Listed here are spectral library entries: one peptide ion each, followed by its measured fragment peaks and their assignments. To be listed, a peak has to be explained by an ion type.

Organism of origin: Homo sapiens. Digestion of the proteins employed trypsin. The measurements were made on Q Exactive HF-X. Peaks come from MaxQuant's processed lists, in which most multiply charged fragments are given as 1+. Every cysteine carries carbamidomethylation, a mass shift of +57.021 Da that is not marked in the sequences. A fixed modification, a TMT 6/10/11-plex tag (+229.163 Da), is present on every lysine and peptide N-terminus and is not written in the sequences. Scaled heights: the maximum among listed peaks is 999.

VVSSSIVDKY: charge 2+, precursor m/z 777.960
136.076:87 immonium Y, 230.170:999 cleaved tag, 301.243:196 a1,
329.238:310 b1, 400.311:28 a2, 428.307:151 b2,
515.339:29 b3, 539.339:312 y2, 602.374:39 b4,
654.364:75 y3, 671.392:25 b5-18, 689.403:106 b5,
753.434:66 y4, 768.955:27 p-18^2, 784.476:35 b6-18,
802.487:67 b6, 901.555:48 b7, 953.550:34 y6,
1016.582:137 b8, 1040.585:30 y7, 1127.614:88 y8,
1226.681:93 y9, 1373.840:32 b9, 1554.915:680 p
Chance of being right: 99%

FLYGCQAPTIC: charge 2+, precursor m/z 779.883
101.071:146 immonium Q, 120.081:152 immonium F, 133.043:190 immonium C(cam),
136.076:137 immonium Y, 179.049:654 y1, 230.170:999 cleaved tag,
252.135:64 int. APT-18, 270.145:68 int. APT, 292.133:271 y2,
349.244:50 a1, 377.239:311 b1, 462.328:58 a2,
490.233:118 y4, 490.323:476 b2, 653.386:166 b3,
710.405:190 b4, 842.443:80 a5, 870.439:113 b5,
970.500:57 a6, 998.497:168 b6, 1041.538:99 a7,
1069.534:223 b7
Chance of being right: 99%

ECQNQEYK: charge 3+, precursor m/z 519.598
101.071:127 immonium Q, 102.055:101 immonium E, 133.043:41 immonium C(cam),
136.076:280 immonium Y, 230.170:999 cleaved tag, 331.220:38 a1,
359.212:261 b1, 376.276:713 y1, 389.719:40 y4-18^2,
491.249:153 a2, 539.340:574 y2, 619.308:75 a3,
647.303:171 b3, 650.372:68 y3-18, 668.382:190 y3,
761.347:100 b4, 779.413:45 y4-17, 889.405:62 b5
Chance of being right: 99%

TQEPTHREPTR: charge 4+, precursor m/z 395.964
101.071:30 immonium Q, 102.055:385 immonium E, 110.071:361 immonium H,
112.087:53 immonium R-17, 157.109:22 y1-18, 158.093:49 y1-17,
171.113:50 int. PT-28, 175.119:341 y1, 199.108:20 int. PT,
211.119:33 int. TH-28, 221.104:15 int. TH-18, 230.171:261 cleaved tag,
239.114:38 int. TH, 259.141:27 y2-17, 303.224:77 a1,
331.219:388 b1, 373.220:277 y3, 383.206:15 int. REP,
431.282:107 a2, 439.733:32 y7-18^2, 440.230:45 y7-17^2,
441.267:71 b2-18, 442.249:21 b2-17, 448.740:173 y7^2,
459.277:548 b2, 484.252:25 y4-18, 492.270:17 int. PTHR,
502.262:81 y4, 560.326:82 a3, 571.294:38 b3-17,
588.321:154 b3, 621.314:17 int. PTHRE, 641.338:95 y5-17,
658.365:74 y5, 778.396:185 y6-17, 795.421:356 y6,
879.445:23 y7-17, 906.457:124 b6-17, 975.511:115 y8-18,
993.524:999 y8, 1104.555:101 y9-18
Chance of being right: 99%

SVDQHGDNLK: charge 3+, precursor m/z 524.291
101.071:45 immonium Q, 110.071:999 immonium H, 195.087:36 int. HG,
230.170:446 cleaved tag, 289.206:21 a1, 310.114:18 int. HGD,
317.202:101 b1, 376.275:379 y1, 388.275:33 a2,
416.270:86 b2, 489.359:141 y2, 531.297:935 b3,
586.374:46 y3-17, 603.402:245 y3, 631.361:137 a4,
659.356:559 b4, 718.430:138 y4, 758.425:54 y5-17,
768.420:99 a5, 775.451:392 y5, 778.403:36 b5-18,
796.415:124 b5, 853.436:74 b6, 912.509:120 y6,
951.443:21 b7-17, 968.463:133 b7, 1023.550:71 y7-17,
1040.569:18 y7, 1054.510:33 a8, 1082.502:122 b8,
1570.860:137 p
Chance of being right: 99%